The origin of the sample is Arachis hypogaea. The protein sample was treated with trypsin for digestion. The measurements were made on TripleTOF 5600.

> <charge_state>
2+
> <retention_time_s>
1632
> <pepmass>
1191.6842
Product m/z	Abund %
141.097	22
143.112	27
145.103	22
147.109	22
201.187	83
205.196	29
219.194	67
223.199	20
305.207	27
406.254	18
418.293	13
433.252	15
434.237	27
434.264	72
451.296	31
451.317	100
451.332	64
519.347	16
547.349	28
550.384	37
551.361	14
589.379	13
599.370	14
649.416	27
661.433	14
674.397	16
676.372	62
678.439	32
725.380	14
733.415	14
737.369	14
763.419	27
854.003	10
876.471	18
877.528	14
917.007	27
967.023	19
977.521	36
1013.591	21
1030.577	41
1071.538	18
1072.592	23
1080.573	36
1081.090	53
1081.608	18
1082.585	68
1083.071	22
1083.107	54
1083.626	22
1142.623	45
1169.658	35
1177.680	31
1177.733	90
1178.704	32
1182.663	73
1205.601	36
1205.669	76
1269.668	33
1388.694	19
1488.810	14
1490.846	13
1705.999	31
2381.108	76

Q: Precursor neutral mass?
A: Evaluating 2 × (m/z − 1.00728) gives 2381.354 Da.

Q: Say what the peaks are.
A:
- a1+, 406.254
- b1+, 434.264
- y1+, 451.317
- a2+, 519.347
- b2+, 547.349
- y2+, 550.384
- y7++, 589.379
- y3-NH3+, 661.433
- b3+, 676.372
- y3+, 678.439
- b10-NH3++, 737.369
- b4+, 763.419
- y12++, 854.003
- b5+, 876.471
- b13++, 917.007
- b6+, 977.521
- b7-H2O+, 1072.592
- a8+, 1177.680
- y7+, 1177.733
- prec-H2O++, 1182.663
- b8+, 1205.669
- y10-H2O+, 1488.810
- b10+, 1490.846

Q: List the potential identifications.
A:
  (+304.21)-ELESLTLDRETIQVK(+304.21): firm